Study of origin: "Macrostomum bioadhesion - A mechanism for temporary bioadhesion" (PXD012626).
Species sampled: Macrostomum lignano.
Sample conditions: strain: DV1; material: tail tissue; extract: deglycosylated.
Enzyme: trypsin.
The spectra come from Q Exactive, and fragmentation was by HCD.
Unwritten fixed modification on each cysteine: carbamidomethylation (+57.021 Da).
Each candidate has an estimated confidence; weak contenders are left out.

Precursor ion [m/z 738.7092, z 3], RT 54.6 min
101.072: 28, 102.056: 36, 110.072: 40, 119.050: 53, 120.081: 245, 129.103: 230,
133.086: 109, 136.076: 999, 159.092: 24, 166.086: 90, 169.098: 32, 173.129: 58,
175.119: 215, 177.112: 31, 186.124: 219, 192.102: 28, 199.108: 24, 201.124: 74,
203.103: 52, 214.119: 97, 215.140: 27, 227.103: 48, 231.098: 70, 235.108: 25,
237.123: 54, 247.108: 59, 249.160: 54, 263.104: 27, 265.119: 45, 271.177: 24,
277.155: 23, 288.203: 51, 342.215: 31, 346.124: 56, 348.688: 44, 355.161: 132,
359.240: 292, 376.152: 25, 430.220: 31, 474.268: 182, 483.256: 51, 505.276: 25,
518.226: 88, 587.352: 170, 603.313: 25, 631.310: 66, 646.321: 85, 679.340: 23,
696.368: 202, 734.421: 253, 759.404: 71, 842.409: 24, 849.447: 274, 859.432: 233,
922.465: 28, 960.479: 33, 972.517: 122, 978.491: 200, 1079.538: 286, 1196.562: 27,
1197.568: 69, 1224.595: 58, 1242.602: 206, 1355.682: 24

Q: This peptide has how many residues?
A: Peptide length = 18 residues.

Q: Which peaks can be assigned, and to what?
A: 175.119 y1 | 288.203 y2 | 359.240 y3 | 474.268 y4 | 587.352 y5 | 734.421 y6 | 849.447 y7 | 978.491 y8 | 1079.538 y9 | 1242.602 y10 | 1355.682 y11 | 214.119 b2 | 342.215 b3 | 696.368 b6 | 348.688 b6²⁺ | 859.432 b7 | 430.220 b7²⁺ | 972.517 b8 | 271.177 y2-NH3 | 960.479 y8-H2O | 1224.595 y10-H2O | 679.340 b6-NH3 | 842.409 b7-NH3 | 186.124 a2 | 199.108 int. PE-CO | 203.103 int. TE-CO | 227.103 int. PE | 231.098 int. TE | 235.108 int. DF-CO | 237.123 int. YT-CO | 247.108 int. YT-H2O | 249.160 int. YL-CO | 263.104 int. DF | 265.119 int. YT | 277.155 int. YL | 346.124 int. TED | 355.161 int. PEQ | 483.256 int. KPEQ | 518.226 int. PEQY | 631.310 int. PEQYL | 101.072 immonium Q | 102.056 immonium E | 120.081 immonium F | 136.076 immonium Y

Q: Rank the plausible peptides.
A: NVKPEQYLYTEDFLDAIR
Posterior probability: 0.99

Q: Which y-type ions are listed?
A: y1, y2, y3, y4, y5, y6, y7, y8, y9, y10 and y11.

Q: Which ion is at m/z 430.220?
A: The peak at m/z 430.220 is assigned to b7²⁺, which represents the first 7 residues (NVKPEQY), charge 2+.

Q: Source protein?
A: isocitrate dehydrogenase (NADP(+)) (A0A1I8IEN0), residues 492 to 509; the same sequence is also encoded elsewhere (other genes: 3).

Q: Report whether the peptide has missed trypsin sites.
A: None present.